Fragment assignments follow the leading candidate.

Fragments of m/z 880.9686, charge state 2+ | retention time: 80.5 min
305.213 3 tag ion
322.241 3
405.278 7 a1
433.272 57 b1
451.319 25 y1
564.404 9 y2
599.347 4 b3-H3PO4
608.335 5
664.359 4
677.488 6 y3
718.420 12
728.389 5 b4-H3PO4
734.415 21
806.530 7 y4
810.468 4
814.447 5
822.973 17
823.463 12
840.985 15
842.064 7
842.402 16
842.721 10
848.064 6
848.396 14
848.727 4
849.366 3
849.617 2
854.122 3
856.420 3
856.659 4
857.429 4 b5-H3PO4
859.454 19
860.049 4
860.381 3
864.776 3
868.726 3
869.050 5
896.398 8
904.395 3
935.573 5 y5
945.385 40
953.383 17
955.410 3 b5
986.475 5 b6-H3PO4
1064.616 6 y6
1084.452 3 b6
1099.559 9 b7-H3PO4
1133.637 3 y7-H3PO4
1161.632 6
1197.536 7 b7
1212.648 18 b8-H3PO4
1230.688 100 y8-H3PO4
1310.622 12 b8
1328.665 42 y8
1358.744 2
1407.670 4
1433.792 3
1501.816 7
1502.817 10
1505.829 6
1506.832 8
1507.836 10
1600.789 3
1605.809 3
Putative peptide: [+304.2071]-QPS[+79.9663]EEEIIK[+304.2071] - 99%
Modified residues: a TMTpro tag on the N-terminus, phosphorylation on S3 and a TMTpro tag on K9 | Precursor mass error: -1.6 ppm | Share of listed intensity explained: 50% | Protein match: Astrocytic phosphoprotein PEA-15 (Pea15, Q62048) | Residues: 114-122 | Organism: Mus musculus | Neutral mass: 1759.923 Da

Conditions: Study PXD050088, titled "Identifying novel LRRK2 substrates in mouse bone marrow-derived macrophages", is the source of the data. Species sampled: Mus musculus. Sample conditions: material: bone marrow-derived macrophages. Digested with trypsin. Measured on Orbitrap Eclipse (CID).